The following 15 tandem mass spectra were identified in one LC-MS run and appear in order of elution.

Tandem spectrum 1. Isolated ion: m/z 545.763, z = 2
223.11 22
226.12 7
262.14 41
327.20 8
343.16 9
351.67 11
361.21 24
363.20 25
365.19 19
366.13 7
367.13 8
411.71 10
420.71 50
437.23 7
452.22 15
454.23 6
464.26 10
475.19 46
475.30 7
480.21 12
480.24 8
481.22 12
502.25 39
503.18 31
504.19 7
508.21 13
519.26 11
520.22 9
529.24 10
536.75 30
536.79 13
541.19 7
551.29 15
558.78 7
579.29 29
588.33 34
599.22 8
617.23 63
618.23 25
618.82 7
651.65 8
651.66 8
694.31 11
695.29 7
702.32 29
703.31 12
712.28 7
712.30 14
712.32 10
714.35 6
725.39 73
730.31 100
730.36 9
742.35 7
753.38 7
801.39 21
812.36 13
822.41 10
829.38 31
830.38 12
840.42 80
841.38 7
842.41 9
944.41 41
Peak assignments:
b6 730.31
y7 840.42
y6 725.39
b5 617.23
y7^2 420.71
a4 475.19
b8 944.41
y2 262.14
y8^2 502.25
y5 588.33
b4 503.18
b7 829.38
precursor-18^2 536.75
a6 702.32
y6^2 363.20
y3 361.21
a2 223.11
a7 801.39
int. HNL 365.19
b6-18 712.30
b7-17 812.36
y7-18 822.41
y7-18^2 411.71
int. HNLV 464.26
int. DHN 367.13
b5-18 599.22
b3 366.13
Assignment: SYDHNLVDK
Confidence: confident, 99%

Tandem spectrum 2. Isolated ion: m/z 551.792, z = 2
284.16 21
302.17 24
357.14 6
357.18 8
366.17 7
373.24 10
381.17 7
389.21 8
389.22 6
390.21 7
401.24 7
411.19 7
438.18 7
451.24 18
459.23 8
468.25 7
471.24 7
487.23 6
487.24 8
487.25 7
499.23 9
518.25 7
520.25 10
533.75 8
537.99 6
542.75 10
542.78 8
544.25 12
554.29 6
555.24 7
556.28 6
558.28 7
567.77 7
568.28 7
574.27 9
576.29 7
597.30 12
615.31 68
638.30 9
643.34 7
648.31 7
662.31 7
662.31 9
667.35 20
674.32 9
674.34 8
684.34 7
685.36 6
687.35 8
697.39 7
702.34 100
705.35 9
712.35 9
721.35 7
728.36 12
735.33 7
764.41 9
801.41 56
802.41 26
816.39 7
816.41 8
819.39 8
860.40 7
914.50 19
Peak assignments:
y7 702.34
y6 615.31
y8 801.41
b3 302.17
b3-18 284.16
y9 914.50
y6-18 597.30
a4 373.24
precursor-18^2 542.78
y7-18 684.34
b4 401.24
y5 518.25
y4 389.22
Assignment: TSLVSPEGANK
Confidence: confident, 99%

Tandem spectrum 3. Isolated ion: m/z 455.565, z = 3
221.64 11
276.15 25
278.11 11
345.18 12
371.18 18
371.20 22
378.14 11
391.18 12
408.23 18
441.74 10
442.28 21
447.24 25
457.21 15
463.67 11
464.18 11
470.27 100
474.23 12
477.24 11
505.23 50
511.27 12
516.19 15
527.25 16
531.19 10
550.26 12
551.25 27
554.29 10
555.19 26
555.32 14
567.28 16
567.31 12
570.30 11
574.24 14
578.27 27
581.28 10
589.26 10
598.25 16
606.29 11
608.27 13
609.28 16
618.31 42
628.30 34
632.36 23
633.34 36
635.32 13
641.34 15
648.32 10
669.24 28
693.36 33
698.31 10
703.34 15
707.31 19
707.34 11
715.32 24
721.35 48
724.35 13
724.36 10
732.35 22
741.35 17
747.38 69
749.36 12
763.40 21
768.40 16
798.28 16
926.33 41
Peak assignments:
b4 470.27
b6 747.38
y4 505.23
y5 618.31
b5 633.34
y2 276.15
y6-17 715.32
y6 732.35
b3 371.20
y3 391.18
Assignment: VRDVYNINDEK
Confidence: confident, 99%

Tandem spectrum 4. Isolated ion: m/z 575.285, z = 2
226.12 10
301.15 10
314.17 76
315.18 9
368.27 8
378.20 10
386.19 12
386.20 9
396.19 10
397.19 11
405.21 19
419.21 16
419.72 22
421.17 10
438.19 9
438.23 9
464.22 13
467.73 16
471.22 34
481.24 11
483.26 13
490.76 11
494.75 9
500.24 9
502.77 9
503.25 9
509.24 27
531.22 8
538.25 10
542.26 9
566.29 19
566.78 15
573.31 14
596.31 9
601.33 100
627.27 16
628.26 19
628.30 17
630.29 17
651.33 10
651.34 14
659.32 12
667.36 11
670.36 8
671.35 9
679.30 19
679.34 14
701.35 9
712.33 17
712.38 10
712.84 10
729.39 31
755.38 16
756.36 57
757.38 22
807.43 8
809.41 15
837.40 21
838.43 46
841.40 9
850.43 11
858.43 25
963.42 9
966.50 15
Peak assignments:
y5 601.33
y6 729.39
y7 858.43
y3 405.21
b4 421.17
y8^2 503.25
y7-17 841.40
b5-18 531.22
Assignment: GSFEQPVETR
Confidence: confident, 99%

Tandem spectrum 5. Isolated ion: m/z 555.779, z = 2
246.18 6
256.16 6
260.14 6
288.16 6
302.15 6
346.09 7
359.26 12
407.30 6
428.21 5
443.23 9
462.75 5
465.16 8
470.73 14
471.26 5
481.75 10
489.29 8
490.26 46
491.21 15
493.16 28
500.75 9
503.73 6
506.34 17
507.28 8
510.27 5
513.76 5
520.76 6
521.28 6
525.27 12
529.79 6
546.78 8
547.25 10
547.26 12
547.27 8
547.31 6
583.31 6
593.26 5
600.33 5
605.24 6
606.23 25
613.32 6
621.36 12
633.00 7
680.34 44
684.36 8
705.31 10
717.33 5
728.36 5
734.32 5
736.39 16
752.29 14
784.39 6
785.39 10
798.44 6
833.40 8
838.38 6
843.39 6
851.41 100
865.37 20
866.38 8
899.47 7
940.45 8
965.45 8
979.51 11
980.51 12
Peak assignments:
y7 851.41
y8^2 490.26
int. DDDF 493.16
b7 865.37
y4 506.34
y6 736.39
int. DDFI 491.21
b6 752.29
y8 isotope 980.51
y3 359.26
y5 621.36
y8 979.51
y8-17^2 481.75
precursor-18^2 546.78
precursor-17^2 547.27
y7-18 833.40
int. DDD 346.09
y2 246.18
b2 260.14
Assignment: MKDDDFIVK
Confidence: confident, 99%

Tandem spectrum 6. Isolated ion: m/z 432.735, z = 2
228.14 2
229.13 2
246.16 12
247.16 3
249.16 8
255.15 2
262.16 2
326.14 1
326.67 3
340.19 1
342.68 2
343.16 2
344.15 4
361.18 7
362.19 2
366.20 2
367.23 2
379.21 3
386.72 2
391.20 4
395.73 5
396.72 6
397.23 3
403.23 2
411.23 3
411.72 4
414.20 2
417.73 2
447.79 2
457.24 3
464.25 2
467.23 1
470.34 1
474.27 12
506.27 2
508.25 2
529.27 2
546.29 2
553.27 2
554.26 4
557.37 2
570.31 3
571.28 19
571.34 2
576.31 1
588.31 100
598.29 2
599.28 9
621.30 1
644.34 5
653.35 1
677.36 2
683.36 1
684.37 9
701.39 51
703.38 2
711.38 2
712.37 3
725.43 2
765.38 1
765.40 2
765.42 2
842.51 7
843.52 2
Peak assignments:
y5 588.31
y6 701.39
y5-17 571.28
y4 474.27
y2 246.16
y6-17 684.37
a2 249.16
y3 361.18
b3 391.20
y3-17 344.15
y4-17 457.24
y2-17 229.13
int. NLD 343.16
y6-17^2 342.68
int. NLDA 414.20
Assignment: YLNLDAR
Confidence: confident, 99%

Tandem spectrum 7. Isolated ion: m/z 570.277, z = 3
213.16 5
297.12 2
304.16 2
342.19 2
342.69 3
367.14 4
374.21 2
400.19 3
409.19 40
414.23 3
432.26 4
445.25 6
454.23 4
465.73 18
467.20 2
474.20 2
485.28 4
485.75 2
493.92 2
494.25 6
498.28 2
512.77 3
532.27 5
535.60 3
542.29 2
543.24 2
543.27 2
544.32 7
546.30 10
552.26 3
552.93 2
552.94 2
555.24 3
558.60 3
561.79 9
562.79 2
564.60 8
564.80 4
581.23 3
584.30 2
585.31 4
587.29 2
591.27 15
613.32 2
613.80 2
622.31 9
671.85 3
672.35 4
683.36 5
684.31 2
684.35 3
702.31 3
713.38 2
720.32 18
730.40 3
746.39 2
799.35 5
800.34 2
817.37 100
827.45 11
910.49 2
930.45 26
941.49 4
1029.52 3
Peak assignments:
y5 546.30
y12^2 622.31
precursor-17^3 564.60
y6 683.36
y11^2 564.80
b3 367.14
y4 432.26
y13^2 isotope 672.35
y13^2 671.85
b5 581.23
y6^2 342.19
y14^3 493.92
y12-17^2 613.80
y9 910.49
Assignment: DNHVDFAGGIHNAVSR
Confidence: fairly confident, 90%

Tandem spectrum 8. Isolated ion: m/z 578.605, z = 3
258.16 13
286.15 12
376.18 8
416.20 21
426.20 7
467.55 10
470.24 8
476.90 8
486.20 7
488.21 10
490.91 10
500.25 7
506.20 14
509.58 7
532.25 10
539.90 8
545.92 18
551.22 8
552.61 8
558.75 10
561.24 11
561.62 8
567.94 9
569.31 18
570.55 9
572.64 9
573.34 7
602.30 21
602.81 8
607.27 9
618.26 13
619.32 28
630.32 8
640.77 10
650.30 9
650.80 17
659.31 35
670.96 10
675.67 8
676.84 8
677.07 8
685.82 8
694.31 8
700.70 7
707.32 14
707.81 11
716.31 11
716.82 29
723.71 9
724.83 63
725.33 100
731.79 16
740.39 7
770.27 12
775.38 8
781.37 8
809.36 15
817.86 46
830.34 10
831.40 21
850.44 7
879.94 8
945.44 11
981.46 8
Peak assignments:
y13^2 isotope 725.33
y13^2 724.83
y14^2 817.86
y12^2 659.31
y6 619.32
y8^2 416.20
y6-17 602.30
y8 831.40
y12-17^2 650.80
y14-17^2 809.36
a2 258.16
y13-17^2 716.31
y9 945.44
y12-18^2 650.30
Assignment: VWMDKENPDFGNGPK
Confidence: fairly confident, 90%

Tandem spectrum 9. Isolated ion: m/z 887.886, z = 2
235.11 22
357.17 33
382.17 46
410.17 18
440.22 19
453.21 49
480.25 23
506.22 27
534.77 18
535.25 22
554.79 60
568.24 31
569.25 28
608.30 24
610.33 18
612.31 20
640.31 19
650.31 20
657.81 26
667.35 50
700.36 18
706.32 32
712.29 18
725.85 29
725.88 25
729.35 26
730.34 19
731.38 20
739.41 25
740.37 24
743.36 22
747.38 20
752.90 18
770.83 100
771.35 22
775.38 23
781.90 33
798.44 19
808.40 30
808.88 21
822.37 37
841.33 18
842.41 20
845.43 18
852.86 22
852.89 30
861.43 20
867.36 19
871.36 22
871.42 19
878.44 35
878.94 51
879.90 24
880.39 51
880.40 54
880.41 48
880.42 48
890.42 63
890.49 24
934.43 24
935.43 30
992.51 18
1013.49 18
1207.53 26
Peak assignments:
y14^2 770.83
b4 453.21
b3 382.17
y6 706.32
b5 568.24
y11 1207.53
y8 934.43
b2 235.11
b7 712.29
b8 841.33
Assignment: AYFADGSELDAENMNK
Confidence: fairly confident, 90%

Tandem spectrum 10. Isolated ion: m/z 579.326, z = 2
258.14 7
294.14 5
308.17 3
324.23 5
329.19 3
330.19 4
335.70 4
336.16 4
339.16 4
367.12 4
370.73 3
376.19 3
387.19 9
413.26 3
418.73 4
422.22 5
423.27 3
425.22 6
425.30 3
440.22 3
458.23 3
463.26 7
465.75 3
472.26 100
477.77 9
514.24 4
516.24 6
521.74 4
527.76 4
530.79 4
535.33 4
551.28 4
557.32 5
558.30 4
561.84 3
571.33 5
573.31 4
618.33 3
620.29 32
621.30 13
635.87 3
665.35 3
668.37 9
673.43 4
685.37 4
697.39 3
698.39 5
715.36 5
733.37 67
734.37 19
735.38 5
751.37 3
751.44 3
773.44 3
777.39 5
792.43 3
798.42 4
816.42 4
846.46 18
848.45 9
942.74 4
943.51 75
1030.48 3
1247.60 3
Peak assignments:
y8^2 472.26
y8 943.51
y6 733.37
y5 620.29
y7 846.46
int. PILSQE 668.37
y3-18 387.19
y8-18^2 463.26
y2-18 258.14
y4-17 516.24
y6-18 715.36
int. LPI 324.23
Assignment: TLPILSQEEK
Confidence: fairly confident, 90%

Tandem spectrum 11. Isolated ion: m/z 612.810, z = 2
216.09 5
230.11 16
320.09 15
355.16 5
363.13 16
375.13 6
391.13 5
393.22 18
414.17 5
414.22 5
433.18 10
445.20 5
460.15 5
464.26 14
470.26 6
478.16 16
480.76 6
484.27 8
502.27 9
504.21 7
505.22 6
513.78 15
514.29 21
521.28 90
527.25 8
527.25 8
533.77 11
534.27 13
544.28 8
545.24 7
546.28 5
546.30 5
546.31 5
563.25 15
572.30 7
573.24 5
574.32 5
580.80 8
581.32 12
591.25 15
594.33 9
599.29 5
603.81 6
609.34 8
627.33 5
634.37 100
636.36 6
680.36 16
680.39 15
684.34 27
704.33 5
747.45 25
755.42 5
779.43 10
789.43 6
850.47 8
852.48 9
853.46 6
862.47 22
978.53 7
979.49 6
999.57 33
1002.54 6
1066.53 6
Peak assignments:
y6 634.37
y5 521.28
y7 747.45
y8 862.47
y3 393.22
b4 363.13
b5 478.16
int. GM[Oxidation]D 320.09
a6 563.25
b6 591.25
y4 464.26
y10^2 isotope 534.27
y10^2 533.77
int. GM[Oxidation]DI 433.18
precursor-64^2 580.80
b6-64 527.25
precursor-18^2 603.81
y10 1066.53
y10-64 1002.54
b3 216.09
b7 704.33
b6-18 573.24
int. AGM[Oxidation]D 391.13
b5-18 460.15
Assignment: SAGM[Oxidation]DILGAAFR
Confidence: confident, 99%
Probably mixed in: DMQAVFTIDGK, charge 2, m/z 612.80; its peaks: b3 375.13, b5 545.24, y6 680.36, y7 779.43, y8 850.47, y9 978.53

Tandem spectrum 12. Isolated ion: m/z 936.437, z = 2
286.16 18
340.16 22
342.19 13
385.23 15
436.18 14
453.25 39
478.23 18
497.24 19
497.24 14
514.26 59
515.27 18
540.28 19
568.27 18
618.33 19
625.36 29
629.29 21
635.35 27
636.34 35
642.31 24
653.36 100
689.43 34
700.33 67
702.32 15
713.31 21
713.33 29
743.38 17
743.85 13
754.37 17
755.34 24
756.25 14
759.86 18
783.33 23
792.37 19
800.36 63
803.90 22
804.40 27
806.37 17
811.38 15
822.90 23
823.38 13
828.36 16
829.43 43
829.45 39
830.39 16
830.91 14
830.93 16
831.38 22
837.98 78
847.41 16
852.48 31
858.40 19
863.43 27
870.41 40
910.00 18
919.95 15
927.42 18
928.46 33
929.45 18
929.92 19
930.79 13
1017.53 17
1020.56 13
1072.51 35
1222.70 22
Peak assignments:
y7 700.33
b7 800.36
y5 514.26
y10 1072.51
b7-17 783.33
int. NPQ 340.16
b5 629.29
y5-17 497.24
precursor-18^2 927.42
b2 286.16
b3 385.23
Assignment: VWVDEGNPQFGEGPNLN
Confidence: fairly confident, 90%

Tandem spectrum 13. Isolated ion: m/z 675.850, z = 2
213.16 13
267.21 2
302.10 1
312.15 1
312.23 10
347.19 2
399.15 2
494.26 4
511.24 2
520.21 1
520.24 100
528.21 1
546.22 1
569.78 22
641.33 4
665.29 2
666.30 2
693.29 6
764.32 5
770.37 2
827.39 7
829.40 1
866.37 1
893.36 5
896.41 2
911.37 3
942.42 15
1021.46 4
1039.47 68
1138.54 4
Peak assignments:
y9^2 520.24
y9 1039.47
y10^2 569.78
y8 942.42
b2 213.16
b3 312.23
y10 1138.54
y9-18 1021.46
y9-18^2 511.24
Assignment: VLVPNGEFYANK
Confidence: fairly confident, 90%

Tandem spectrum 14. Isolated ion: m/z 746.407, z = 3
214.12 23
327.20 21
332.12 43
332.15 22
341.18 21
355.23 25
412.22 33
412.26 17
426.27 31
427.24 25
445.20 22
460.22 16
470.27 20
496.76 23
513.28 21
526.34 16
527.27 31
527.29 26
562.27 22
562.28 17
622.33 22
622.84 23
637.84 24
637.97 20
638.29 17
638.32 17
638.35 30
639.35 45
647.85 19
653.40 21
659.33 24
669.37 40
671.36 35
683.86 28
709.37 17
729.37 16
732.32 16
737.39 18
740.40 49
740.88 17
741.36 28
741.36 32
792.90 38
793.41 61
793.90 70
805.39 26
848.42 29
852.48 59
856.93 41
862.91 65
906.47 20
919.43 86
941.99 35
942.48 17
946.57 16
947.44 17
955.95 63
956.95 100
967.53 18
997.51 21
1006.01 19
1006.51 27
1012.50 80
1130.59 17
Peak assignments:
y14^2 2nd isotope 793.90
y14^2 isotope 793.41
y7 740.40
y15^2 856.93
y6 669.37
y14^2 792.90
y17^2 941.99
b4 426.27
y15-17^2 848.42
y18^2 isotope 1006.51
y8^2 427.24
b3 355.23
b6 653.40
y18-17^2 997.51
y16^2 906.47
y4 470.27
y18^2 1006.01
y9 967.53
y10 1130.59
Assignment: IIQAVQPDEIYNLAAQSHVK
Confidence: confident, 99%

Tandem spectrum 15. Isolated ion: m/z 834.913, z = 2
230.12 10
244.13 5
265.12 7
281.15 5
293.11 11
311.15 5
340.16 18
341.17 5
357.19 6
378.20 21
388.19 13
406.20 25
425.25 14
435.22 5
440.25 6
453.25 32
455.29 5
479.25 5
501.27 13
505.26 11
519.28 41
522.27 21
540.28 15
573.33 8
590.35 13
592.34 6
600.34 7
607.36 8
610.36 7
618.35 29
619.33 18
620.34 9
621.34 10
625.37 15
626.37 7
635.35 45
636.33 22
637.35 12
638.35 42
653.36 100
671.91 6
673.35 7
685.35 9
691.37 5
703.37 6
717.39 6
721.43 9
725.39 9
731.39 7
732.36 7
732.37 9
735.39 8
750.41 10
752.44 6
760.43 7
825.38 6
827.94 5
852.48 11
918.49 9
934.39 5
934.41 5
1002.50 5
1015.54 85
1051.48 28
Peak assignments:
b4 519.28
b5 618.35
y9 1051.48
b3 406.20
a3 378.20
b4-18 501.27
b3-18 388.19
a5 590.35
b2 293.11
b5-18 600.34
a2 265.12
y7 825.38
y2-18 244.13
Assignment: EYILVPEMTVTMDK
Confidence: fairly confident, 90%

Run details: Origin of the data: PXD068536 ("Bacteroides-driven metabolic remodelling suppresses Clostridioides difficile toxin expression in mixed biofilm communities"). The sample material stems from Phocaeicola dorei CL02T00C15. The study asks how Bacteroides species change Clostridioides difficile toxin expression in mixed biofilms. Proteomics compares Phocaeicola (Bacteroides) dorei biofilms grown alone with biofilms co-cultured with C. difficile, three biological replicates each. Recorded for this sample: strain: CL02T00C15; medium: SAB+ broth. Digestion was done with trypsin. Acquisition was done on timsTOF Pro.